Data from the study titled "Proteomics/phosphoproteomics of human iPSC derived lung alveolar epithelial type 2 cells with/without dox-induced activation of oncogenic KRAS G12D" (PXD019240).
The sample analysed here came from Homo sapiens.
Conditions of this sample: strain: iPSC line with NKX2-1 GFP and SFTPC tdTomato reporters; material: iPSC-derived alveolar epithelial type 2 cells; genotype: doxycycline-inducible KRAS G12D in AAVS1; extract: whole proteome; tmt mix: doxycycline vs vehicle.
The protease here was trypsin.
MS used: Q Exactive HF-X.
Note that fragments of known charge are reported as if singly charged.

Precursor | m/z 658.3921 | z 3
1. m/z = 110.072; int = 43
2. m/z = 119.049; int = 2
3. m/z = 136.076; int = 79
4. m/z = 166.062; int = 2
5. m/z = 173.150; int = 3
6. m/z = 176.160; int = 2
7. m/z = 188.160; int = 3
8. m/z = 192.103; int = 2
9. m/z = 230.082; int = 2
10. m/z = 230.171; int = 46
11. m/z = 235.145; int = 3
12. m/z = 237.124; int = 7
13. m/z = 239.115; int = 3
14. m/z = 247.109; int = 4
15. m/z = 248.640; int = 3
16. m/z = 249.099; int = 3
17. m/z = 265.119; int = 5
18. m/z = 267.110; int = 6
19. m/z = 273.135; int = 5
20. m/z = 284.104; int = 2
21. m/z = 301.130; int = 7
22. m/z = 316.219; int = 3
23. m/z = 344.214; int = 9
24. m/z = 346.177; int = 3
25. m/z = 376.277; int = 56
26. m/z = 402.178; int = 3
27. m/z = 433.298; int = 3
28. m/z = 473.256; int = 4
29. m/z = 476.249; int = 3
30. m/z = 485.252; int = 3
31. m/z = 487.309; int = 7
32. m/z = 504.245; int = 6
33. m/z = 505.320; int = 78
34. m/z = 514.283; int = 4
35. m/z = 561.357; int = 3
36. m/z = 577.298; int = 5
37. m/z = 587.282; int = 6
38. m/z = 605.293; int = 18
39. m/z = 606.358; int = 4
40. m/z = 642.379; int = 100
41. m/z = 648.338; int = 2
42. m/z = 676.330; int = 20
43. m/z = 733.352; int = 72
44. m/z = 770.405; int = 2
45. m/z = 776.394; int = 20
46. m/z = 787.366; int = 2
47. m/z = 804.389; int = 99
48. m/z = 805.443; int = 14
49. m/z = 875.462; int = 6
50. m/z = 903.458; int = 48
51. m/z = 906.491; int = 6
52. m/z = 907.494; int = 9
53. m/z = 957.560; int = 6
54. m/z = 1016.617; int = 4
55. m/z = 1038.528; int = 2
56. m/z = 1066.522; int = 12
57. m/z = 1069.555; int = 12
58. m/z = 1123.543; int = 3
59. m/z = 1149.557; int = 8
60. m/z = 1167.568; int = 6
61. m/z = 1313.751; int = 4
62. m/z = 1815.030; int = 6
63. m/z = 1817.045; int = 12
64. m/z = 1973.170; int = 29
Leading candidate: (tmt)-NEVSK(tmt)PAEVQGK(tmt), probability 0.90
Molecular formula: C78[13C]12H152N19[15N]3O26; Precursor error: -0.9 ppm; Backbone bonds with an ion: 7 of 11; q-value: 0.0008; From protein: Protein salvador homolog 1 (SAV1, Q9H4B6); Protein positions: 9-20; Species: Homo sapiens; Measured neutral mass: 1972.154 Da; Order not fixed by the main ion series: V3-K5, P6-E8
Fragment matches: 230.171 is whole tag, 316.219 is a1, 344.214 is b1, 376.277 is y1, 433.298 is y2, 473.256 is b2, 561.357 is y3, 957.560 is y7, 1016.617 is b5, 1313.751 is b8, 1973.170 is precursor